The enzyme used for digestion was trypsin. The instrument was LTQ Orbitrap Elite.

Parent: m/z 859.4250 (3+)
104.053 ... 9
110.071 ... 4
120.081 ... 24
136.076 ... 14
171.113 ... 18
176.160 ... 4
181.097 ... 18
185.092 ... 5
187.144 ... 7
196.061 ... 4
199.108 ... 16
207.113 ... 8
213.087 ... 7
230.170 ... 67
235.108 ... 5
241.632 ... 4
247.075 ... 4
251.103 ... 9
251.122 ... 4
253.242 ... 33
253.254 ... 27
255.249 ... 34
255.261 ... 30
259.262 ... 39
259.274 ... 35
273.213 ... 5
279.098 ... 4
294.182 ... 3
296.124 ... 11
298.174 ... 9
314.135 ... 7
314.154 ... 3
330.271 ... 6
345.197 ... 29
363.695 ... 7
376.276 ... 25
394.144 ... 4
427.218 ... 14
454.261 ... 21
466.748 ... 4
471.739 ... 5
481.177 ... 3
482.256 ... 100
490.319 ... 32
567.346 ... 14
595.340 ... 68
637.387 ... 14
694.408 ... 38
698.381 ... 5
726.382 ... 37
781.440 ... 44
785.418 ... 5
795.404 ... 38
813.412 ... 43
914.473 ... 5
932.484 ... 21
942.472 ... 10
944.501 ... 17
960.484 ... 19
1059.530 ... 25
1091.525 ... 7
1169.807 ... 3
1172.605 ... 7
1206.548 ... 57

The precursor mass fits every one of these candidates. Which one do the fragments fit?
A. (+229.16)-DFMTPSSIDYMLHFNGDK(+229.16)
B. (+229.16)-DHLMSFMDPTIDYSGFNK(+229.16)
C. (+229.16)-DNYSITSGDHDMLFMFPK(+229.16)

B, that is, (+229.16)-DHLMSFMDPTIDYSGFNK(+229.16). Per candidate, the matched b and y ions number 2 for A, 19 for B and 3 for C.

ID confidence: high, 99%
Assignments:
y(1)+	376.28
y(2)+	490.32
y(3)+	637.39
y(4)+	694.41
y(5)+	781.44
y(6)+	944.50
y(7)+	1059.53
y(8)+	1172.61
b(1)+	345.20
b(2)+	482.26
b(2)++	241.63
b(3)+	595.34
b(3)++	298.17
b(4)+	726.38
b(4)++	363.70
b(5)+	813.41
b(6)+	960.48
b(7)+	1091.53
b(8)+	1206.55
b(5)-H2O+	795.40
b(6)-H2O+	942.47
b(6)-H2O++	471.74
a(2)+	454.26
a(3)+	567.35
a(4)+	698.38
a(5)+	785.42
a(6)+	932.48
PT-CO internal	171.11
PT-H2O internal	181.10
DP-CO internal	185.09
PT internal	199.11
SF-CO internal	207.11
DP internal	213.09
SF internal	235.11
MD internal	247.08
YS internal	251.10
DY internal	279.10
DPT-H2O internal	296.12
DPT internal	314.14
FMD internal	394.14
DPTI internal	427.22
SFMD internal	481.18
Imm-M	104.05
Imm-H	110.07
Imm-F	120.08
Imm-Y	136.08
tag ion	230.17